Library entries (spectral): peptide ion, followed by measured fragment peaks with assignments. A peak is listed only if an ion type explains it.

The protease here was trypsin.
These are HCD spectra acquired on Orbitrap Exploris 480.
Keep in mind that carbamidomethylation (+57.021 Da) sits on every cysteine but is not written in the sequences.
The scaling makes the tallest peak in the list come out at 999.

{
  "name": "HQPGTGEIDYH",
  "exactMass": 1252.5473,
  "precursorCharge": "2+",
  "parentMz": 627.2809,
  "mz_values": [110.071, 131.081, 136.076, 138.066, 156.077, 159.077, 238.130, 248.115, 249.098, 256.129, 266.125, 288.119, 301.130, 313.151, 319.140, 367.161, 415.180, 434.167, 442.193, 547.251, 549.746, 555.278, 676.292, 707.310, 733.314, 816.356, 873.372, 891.384, 935.422, 970.426, 988.436, 1098.485, 1099.477],
  "intensity_values": [999, 30, 90, 37, 650, 18, 26, 145, 626, 41, 838, 19, 79, 19, 286, 28, 19, 143, 176, 83, 61, 127, 22, 41, 87, 32, 20, 78, 66, 103, 646, 44, 53],
  "ann": ["imm(H)", "internal GT-CO", "imm(Y)", "y1-H2O", "y1", "internal GT", "a2", "b2-H2O", "b2-NH3", "internal PGT", "b2", "internal TGE", "y2-H2O", "internal PGTG", "y2", "y6^2", "internal GEID", "y3", "internal PGTGE", "y4", "b10^2", "internal PGTGEI", "y5", "b7", "y6", "y7-H2O", "y8-H2O", "y8", "b9", "y9-H2O", "y9", "b10", "y10-NH3"]
}
Assignment confidence: 99%